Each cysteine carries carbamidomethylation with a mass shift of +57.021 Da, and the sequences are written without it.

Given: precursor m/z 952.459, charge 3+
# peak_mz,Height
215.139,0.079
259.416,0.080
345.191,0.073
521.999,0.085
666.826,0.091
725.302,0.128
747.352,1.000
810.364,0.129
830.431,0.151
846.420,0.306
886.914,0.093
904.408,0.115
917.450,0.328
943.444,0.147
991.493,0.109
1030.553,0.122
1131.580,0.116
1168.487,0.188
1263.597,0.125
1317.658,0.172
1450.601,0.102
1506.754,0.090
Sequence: PVVNHNTTQGSGASSTGETLAVPTEASDK
Match probability: 0.90
Mods: none
Formula: C117H191N35O48
Calculated mass: 2854.3581 Da
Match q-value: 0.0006
Neutral mass: 2854.355 Da
Residues the ladder does not order: P1-Q9, G10-A13, S14-T16, G17-E18, P23-K29
Assignments: 747.352 y7 | 846.420 y8 | 917.450 y9 | 1030.553 y10 | 1131.580 y11 | 1317.658 y13 | 991.493 b9 | 1263.597 b13 | 666.826 b14-H2O++ | 904.408 b19-H2O++ | 215.139 internal TL

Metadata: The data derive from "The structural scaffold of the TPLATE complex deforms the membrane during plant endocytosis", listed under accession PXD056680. Origin (species): Arabidopsis thaliana. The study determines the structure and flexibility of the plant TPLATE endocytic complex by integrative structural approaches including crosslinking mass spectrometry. Purified TPLATE complex crosslinked with DSSO in solution, reduced, alkylated, Trypsin/LysC digested; nanoLC on 50 cm μPAC C18 column, Orbitrap Fusion Lumos data-dependent acquisition with stepped HCD. Peptides were produced with trypsin as the protease.